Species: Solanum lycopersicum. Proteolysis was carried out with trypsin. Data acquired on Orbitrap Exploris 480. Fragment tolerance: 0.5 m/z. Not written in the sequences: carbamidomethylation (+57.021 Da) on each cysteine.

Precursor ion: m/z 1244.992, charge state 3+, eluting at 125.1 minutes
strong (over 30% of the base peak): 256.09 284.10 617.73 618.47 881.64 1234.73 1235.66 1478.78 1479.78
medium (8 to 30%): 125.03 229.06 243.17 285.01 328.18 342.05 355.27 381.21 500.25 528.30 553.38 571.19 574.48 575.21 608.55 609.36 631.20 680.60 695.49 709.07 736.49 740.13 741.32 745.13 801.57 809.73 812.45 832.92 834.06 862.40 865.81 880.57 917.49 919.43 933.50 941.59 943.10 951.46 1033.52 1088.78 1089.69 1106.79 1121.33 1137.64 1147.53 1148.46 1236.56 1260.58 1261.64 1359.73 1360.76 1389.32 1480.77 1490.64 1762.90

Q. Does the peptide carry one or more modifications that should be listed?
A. No, none.

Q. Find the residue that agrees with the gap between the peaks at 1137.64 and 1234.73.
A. Gap: 97.09 | Match: proline (P) | Residue mass: 97.05

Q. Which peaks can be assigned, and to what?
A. y2 +HK 284.10, y3 +A 355.27, y8 812.45, y9 +E 941.59, y11 +PV 1137.64, y12 +P 1234.73, y12 2+ 617.73, y14 +PF 1478.78, y14 2+ 740.13, y15 2+ +W 832.92, y16 2+ +P 881.64, b2 +ID 229.06, b3 +V 328.18, b5 +LS 528.30, b9 1033.52, b10 +N 1147.53, b10 2+ 574.48, b11 +I 1260.58, b12 +V 1359.73, b12 2+ 680.60, b13 2+ +E 745.13, b14 2+ +L 801.57, b17 2+ +ELG 951.46, a5 500.25, b10 iso1 1148.46, y12 iso1 1235.66, b11 iso1 1261.64, b12 iso1 1360.76

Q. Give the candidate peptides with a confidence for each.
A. IDVLSKDFDNIVELELGAPWPFPPVEATATLAHK
ID confidence: 0.99